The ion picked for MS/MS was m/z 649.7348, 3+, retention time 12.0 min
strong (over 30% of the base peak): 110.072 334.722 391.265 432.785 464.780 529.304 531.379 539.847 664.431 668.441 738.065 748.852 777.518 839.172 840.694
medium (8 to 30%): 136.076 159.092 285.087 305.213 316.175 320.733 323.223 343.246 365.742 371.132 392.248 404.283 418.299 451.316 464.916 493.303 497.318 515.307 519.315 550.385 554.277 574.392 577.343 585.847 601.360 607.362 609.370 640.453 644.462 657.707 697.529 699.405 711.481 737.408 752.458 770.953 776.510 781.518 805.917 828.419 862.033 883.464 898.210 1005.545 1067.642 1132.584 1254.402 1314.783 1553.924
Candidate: [+304.2071]-LLHLM[+15.9949]EILNVK[+304.2071]
Match probability: 99%
Mods: a TMTpro tag on the N-terminus, oxidation on M5 and a TMTpro tag on K11
Calculated mass: 1946.1884 Da
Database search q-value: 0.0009
Species: Homo sapiens
Observed mass: 1946.183 Da
Residues the ladder does not order: none
Labelled peaks:
110.072,imm. H
305.213,cleaved tag
334.722,b3²⁺
391.265,b4²⁺
418.299,b1
451.316,y1
464.780,b5²⁺
529.304,b6²⁺
531.379,b2
550.385,y2
585.847,b7²⁺
640.453,a3
664.431,y3
668.441,b3
699.405,b9²⁺
777.518,y4
781.518,b4

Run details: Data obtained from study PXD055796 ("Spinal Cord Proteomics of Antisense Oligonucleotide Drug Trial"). The sample is from Homo sapiens. Experimental condition: run type: fraction series; material: spinal cord tissue; extract: high-pH reversed-phase peptide fraction; fraction: 43. For digestion, trypsin was used. Note that the data were acquired on Orbitrap Astral with HCD fragmentation.